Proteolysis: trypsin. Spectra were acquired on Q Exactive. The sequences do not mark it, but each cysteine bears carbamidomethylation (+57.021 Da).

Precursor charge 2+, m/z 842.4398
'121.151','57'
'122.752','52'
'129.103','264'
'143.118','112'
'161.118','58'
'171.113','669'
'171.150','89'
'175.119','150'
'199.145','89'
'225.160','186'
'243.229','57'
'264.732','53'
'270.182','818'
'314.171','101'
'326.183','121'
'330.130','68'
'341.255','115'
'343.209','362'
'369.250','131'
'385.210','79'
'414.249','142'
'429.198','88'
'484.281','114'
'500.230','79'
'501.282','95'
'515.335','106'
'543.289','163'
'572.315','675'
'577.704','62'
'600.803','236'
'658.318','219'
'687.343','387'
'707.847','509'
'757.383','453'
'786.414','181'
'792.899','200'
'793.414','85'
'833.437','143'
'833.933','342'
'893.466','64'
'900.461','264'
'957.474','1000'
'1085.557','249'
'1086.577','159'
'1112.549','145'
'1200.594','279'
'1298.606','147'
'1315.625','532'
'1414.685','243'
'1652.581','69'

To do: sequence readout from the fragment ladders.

The neutral mass calculated from the precursor m/z 842.4398 and charge 2+ is 1682.865 Da.

Starting from water plus a proton (19.018), the y series reads from the C-terminus:
y1 175.119: +156.101 = R
y3 343.209: +168.090 = perhaps A + P (order unknown)
y4 414.249: +71.040 = A
y5 501.282: +87.033 = S
y6 572.315: +71.033 = A
y7 687.343: +115.028 = D
y8 786.414: +99.071 = V
y9 900.461: +114.047 = N
y10 957.474: +57.013 = G
y11 1085.557: +128.083 = K
y12 1200.594: +115.037 = D
y13 1315.625: +115.031 = D
y14 1414.685: +99.060 = V
End of the y ladder to MH+: 269.19 = perhaps L/I + R (order unknown)

From a start of one proton (1.007), the b ions read from the N-terminal end:
b2 171.113: +170.106 = perhaps A + V, or G + L/I (order unknown)
b3 270.182: +99.069 = V
b4 369.250: +99.068 = V
b5 484.281: +115.031 = D
b 1112.549: +628.268 = unidentified residues

These singly charged ions give only part of the sequence: {170.106}VVDDKGNVDASA{168.090}R.

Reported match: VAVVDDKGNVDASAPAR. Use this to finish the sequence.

170.106: VA, 170.106 by calculation
168.090: PA, 168.090 by calculation
Whole peptide: calculated 1682.859 Da, measured 1682.865.

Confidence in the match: 0.99
Assignments:
  957.474 y10
  270.182 b3
  572.315 y6
  171.113 b2
  1315.625 y13
  707.847 y14++
  757.383 y15++
  687.343 y7
  343.209 y3
  833.933 p-NH3++
  1200.594 y12
  900.461 y9
  1085.557 y11
  1414.685 y14
  600.803 y12++
  658.318 y13++
  792.899 y16++
  786.414 y8
  543.289 y11++
  175.119 y1
  1298.606 y13-NH3
  1112.549 b11
  833.437 p-H2O++
  414.249 y4
  369.250 b4
  326.183 y3-NH3
  341.255 a4
  484.281 b5
  143.118 a2
  314.171 int VVD
  501.282 y5
  171.150 int VV-CO
  199.145 int VV
  429.198 int VVDD
  385.210 int AVVD
  330.130 int VDD